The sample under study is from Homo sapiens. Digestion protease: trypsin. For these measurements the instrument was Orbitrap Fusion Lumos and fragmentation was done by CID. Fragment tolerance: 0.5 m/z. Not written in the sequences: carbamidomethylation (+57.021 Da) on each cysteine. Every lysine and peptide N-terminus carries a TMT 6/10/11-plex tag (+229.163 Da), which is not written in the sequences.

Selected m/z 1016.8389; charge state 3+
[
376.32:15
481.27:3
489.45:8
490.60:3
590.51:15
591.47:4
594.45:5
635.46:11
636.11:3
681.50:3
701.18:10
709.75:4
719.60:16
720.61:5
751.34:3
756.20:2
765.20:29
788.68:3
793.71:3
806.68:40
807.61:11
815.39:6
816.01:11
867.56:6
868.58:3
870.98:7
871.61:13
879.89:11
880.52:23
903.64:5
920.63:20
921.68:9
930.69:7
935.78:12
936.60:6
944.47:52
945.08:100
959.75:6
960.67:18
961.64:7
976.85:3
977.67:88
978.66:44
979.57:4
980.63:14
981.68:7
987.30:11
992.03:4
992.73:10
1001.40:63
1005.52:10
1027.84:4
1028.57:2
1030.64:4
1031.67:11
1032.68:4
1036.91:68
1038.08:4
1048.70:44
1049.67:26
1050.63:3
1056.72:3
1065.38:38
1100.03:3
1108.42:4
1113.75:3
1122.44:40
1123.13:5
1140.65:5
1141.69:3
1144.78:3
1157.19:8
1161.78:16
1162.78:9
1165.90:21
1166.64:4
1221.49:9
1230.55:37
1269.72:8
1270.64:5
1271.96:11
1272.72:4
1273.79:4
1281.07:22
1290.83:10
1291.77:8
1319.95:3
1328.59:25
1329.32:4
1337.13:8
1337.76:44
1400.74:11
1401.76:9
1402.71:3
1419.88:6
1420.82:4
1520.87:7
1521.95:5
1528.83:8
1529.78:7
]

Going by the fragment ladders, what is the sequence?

The neutral mass of the precursor (m/z 1016.8389, 3+) is 3047.495 Da.

y series, reading in from the C-terminus, initial value water plus a proton (19.018):
y1 376.32: +357.30 = K(+229.16)
y2 489.45: +113.13 = L/I
y3 590.51: +101.06 = T
y4 719.60: +129.09 = E
y5 806.68: +87.08 = S
y6 920.63: +113.95 = N
y7 977.67: +57.04 = G
y8 1048.70: +71.03 = A
y9 1161.78: +113.08 = L/I
y10 1290.83: +129.05 = E
y11 1419.88: +129.05 = E
y12 1520.87: +100.99 = T
End of the y ladder to MH+: 1527.63 = an open gap

b series (read from the N-terminus; start 1.007, a proton):
b2 481.27: +480.26 = a gap that fits H + N, after taking off the terminal +229.16 (order open)
b3 594.45: +113.18 = L/I
b4 681.50: +87.05 = S
b 867.56: +186.06 = a gap that fits W, or A + D, or E + G, or S + V (order open)
b 980.63: +113.07 = L/I
b 1140.65: +160.02 = C(+57.02)
b 1269.72: +129.07 = E
b 1400.74: +131.02 = M
b 1528.83: +128.09 = Q

Putting the steps together: [480.26]LS[186.06]LCEMQTEELAGNSETLK. This is not a full sequence. Any L could be I.

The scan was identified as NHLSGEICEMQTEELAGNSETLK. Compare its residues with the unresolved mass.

(+229.16)-NH accounts for the 480.26 gap (calc. 480.265).
GE accounts for the 186.06 gap (calc. 186.064).
The peptide's calculated mass is 3047.495 Da.

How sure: 99%
Identified fragments: y1+ 376.32 | b2+ 481.27 | y2+ 489.45 | y2+ iso1 490.60 | y3+ 590.51 | y3+ iso1 591.47 | b3+ 594.45 | b9++ 635.46 | b4+ 681.50 | b10++ 701.18 | y4+ 719.60 | y4+ iso1 720.61 | b11++ 765.20 | y5+ 806.68 | y5+ iso1 807.61 | b6+ 867.56 | b6+ iso1 868.58 | b13++ 879.89 | y6-NH3+ 903.64 | y6+ 920.63 | y6+ iso1 921.68 | b14++ 944.47 | y7-NH3+ 960.67 | y7-NH3+ iso1 961.64 | y7+ 977.67 | y7+ iso1 978.66 | b7+ 980.63 | b7+ iso1 981.68 | b15++ 1001.40 | y8-H2O+ 1030.64 | y8-NH3+ 1031.67 | y8-NH3+ iso1 1032.68 | b16++ 1036.91 | y8+ 1048.70 | y8+ iso1 1049.67 | b17++ 1065.38 | b18++ 1122.44 | b8+ 1140.65 | b8+ iso1 1141.69 | y9-NH3+ 1144.78 | y9+ 1161.78 | y9+ iso1 1162.78 | b19++ 1165.90 | b20++ 1230.55 | b9+ 1269.72 | b9+ iso1 1270.64 | y10-NH3+ 1273.79 | b21++ 1281.07 | y10+ 1290.83 | y10+ iso1 1291.77 | b22++ 1337.13 | b10+ 1400.74 | b10+ iso1 1401.76 | y11+ 1419.88 | y11+ iso1 1420.82 | y12+ 1520.87 | y12+ iso1 1521.95 | b11+ 1528.83 | b11+ iso1 1529.78